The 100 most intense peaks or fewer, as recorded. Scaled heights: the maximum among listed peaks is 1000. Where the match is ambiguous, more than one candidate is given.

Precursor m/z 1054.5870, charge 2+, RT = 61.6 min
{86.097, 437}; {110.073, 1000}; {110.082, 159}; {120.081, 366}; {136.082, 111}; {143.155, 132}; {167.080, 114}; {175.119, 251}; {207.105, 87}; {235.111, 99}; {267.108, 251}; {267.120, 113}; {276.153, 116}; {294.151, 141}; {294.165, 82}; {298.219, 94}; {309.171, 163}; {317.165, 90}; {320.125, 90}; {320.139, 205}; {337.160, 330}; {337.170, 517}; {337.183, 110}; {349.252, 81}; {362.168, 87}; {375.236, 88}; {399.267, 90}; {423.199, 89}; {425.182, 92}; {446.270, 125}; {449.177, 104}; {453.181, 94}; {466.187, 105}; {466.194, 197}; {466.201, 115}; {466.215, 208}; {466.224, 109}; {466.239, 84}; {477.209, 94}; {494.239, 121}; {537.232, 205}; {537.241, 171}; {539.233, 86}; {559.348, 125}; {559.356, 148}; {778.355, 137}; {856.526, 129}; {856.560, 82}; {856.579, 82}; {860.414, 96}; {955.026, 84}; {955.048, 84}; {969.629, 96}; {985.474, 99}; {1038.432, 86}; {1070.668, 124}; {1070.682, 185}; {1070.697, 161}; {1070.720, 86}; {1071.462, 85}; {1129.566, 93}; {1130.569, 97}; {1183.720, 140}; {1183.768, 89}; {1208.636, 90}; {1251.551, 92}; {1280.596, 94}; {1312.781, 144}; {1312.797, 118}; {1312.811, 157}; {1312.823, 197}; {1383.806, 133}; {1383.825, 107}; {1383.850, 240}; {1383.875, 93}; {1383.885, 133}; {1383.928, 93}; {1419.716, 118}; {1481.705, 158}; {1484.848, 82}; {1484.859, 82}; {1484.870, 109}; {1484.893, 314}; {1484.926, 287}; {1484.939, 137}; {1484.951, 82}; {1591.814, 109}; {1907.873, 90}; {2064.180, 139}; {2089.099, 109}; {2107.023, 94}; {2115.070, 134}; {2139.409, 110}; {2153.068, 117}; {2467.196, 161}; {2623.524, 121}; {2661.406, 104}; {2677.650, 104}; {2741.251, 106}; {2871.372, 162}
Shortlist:
1. [+43.0058]-GVHEASTAELTLALILASLR (prob. 85%)
Modified residues: carbamylation on the N-terminus; Formula: C92H158N26O30; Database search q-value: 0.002; Observed mass: 2107.159 Da
Marked peaks:
- y1, 175.12
- y3, 375.24
- y4, 446.27
- y5, 559.36
- y8, 856.56
- y9, 969.63
- y10, 1070.70
- y11, 1183.77
- y12, 1312.82
- y13, 1383.85
- y14, 1484.89
- y18^2, 955.05
- b3, 337.16
- b4, 466.20
- b5, 537.24
- b8-H2O, 778.36
- a3, 309.17
- imm(L/I), 86.10
- imm(H), 110.07

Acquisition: The biological source of the sample is Streptomyces globisporus. Sample conditions: material: mycelium; setting: rhizosphere isolate of wild medicinal plants; medium: ISP-4 broth; time: 3 days growth; extract: intracellular proteins, tryptic digest. Proteins were cut into peptides with trypsin. Data were collected on TripleTOF 5600.